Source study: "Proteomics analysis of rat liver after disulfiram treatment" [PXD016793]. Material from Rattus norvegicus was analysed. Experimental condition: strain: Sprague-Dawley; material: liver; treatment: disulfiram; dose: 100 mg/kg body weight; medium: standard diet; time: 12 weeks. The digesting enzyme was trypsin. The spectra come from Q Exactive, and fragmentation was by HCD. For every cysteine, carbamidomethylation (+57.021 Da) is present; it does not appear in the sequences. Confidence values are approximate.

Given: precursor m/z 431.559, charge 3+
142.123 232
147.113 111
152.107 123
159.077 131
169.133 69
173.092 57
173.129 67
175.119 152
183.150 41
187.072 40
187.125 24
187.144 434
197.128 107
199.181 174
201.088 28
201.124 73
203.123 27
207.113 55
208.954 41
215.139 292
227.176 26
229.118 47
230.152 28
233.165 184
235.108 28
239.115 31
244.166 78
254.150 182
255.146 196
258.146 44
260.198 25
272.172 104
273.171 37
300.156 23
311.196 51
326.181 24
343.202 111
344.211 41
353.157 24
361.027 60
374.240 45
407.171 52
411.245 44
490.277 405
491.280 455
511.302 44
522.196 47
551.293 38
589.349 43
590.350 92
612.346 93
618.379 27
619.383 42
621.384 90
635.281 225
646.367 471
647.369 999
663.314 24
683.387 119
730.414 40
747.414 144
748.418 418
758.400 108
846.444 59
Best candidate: FLDAYATHNIK
Posterior probability: 90%
PTMs: none
Formula: C60H89N15O17
Monoisotopic mass: 1291.6561 Da
Bond coverage: 7 of 10
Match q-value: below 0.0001
Ions assigned: y1 = 147.11 | a2 = 233.17 | y2 = 260.20 | y3 = 374.24 | y4 = 511.30 | y5 = 612.35 | b6-H2O = 663.31 | y6 = 683.39 | y7 = 846.44